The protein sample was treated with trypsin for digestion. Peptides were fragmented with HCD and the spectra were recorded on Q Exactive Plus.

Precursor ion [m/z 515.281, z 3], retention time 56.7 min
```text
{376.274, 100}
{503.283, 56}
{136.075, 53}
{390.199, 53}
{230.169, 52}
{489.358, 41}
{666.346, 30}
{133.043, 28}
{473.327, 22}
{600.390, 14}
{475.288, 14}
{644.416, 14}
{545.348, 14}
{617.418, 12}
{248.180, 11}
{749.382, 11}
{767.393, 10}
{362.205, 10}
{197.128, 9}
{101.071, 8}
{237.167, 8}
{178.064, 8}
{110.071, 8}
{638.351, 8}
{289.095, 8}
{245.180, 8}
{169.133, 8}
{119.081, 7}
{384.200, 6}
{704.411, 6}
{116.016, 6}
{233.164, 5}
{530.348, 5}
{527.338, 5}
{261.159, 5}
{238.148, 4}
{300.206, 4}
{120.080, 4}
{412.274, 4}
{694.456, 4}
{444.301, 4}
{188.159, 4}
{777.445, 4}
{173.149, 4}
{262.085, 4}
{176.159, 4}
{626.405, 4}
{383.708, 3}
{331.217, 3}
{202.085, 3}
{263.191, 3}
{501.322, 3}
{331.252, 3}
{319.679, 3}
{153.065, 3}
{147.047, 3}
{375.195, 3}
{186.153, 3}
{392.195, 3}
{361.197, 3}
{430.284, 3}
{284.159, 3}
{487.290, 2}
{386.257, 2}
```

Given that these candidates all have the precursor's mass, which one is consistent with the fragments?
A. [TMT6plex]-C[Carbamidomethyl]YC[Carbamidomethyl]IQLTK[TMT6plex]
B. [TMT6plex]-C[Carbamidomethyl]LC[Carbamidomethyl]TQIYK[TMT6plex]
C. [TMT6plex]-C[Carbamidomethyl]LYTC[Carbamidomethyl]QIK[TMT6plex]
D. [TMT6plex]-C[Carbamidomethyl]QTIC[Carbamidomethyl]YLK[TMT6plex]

Candidate C. Totals of matched b and y ions: 2 for A, 3 for B, 9 for C and 4 for D.

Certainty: very high
Assignments: y1 +K[TMT6plex] 376.274, y2 +I 489.358, y2 2+ 245.180, y3 +Q 617.418, y4 +C[Carbamidomethyl] 777.445, b1 +[TMT6plex]-C[Carbamidomethyl] 390.199, b2 +L 503.283, b3 +Y 666.346, b4 +T 767.393, y3-NH3 600.390, b4-H2O 749.382, a1 362.205, a2 475.288, a3 638.351, internal-TC[Carbamidomethyl] 262.085, internal-C[Carbamidomethyl]Q 289.095, imm(Q) 101.071, imm(C(cam)) 133.043, imm(Y) 136.075, whole tag 230.169